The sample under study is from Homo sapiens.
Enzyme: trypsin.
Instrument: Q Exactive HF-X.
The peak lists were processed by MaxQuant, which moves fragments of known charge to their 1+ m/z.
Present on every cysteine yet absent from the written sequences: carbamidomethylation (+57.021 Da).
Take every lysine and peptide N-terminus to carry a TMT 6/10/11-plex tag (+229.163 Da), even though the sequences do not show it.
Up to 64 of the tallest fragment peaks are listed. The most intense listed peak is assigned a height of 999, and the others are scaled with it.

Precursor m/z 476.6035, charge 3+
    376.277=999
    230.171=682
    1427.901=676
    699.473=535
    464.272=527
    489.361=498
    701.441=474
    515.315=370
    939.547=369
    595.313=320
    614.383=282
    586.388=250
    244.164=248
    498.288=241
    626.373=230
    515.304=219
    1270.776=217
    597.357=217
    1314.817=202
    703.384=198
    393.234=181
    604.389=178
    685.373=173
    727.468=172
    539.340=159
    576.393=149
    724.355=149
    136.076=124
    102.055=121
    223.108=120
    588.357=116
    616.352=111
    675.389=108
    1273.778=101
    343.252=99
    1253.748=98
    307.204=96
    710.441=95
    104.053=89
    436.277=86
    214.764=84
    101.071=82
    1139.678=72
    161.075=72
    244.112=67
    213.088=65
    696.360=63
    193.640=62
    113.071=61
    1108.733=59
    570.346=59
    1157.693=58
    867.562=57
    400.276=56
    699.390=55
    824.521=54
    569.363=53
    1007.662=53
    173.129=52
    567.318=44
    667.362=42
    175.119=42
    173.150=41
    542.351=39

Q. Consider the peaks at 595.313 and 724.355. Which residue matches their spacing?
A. The peaks are 129.042 apart, matching glutamate (E) with residue mass 129.043.

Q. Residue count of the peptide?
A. 8 amino acid residues.

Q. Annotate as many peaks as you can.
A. y1 at 376.28, cleaved tag at 230.17, b2 at 464.27, y2 at 489.36, b3 at 595.31, b1 at 393.23, y3 at 576.39, b4 at 724.36, imm. Y at 136.08, imm. E at 102.06, imm. M at 104.05, a2 at 436.28, imm. Q at 101.07, a4 at 696.36, a3 at 567.32

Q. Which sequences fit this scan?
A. YAMEQSIK (0.99)

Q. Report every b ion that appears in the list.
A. b1, b2, b3 and b4.

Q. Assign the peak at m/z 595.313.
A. m/z 595.313 is identified as b3, representing the first 3 residues (YAM), charge 1+.